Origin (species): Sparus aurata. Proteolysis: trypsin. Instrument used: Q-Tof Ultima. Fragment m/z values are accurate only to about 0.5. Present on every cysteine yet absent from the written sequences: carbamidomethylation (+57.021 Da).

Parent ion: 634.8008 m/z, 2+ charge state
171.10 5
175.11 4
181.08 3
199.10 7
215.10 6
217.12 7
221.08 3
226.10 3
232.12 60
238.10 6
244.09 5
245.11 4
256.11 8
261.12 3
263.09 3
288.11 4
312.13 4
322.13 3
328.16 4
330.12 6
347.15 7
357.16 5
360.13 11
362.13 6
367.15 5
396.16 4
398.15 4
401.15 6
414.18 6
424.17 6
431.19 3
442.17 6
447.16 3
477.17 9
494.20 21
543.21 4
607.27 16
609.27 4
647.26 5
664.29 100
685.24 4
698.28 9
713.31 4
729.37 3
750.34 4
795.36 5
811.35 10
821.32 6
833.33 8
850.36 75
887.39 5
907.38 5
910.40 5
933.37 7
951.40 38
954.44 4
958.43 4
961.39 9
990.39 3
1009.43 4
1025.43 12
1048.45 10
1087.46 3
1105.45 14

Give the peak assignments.
175.11 (y1) | 232.12 (y2) | 347.15 (y3) | 494.20 (y4) | 607.27 (y5) | 664.29 (y6) | 850.36 (y7) | 951.40 (y8) | 1048.45 (y9) | 1105.45 (y10) | 221.08 (b2) | 215.10 (y2-NH3) | 330.12 (y3-NH3) | 477.17 (y4-NH3) | 647.26 (y6-NH3) | 833.33 (y7-NH3) | 933.37 (y8-H2O) | 1087.46 (y10-H2O) | 401.15 (b4-H2O) | 1009.43 (a9)

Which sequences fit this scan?
YGPTWGIFDGR
Match confidence: confident

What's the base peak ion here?
At m/z 664.29: y6, corresponding to the last 6 residues (GIFDGR), charge 1+.

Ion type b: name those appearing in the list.
b2.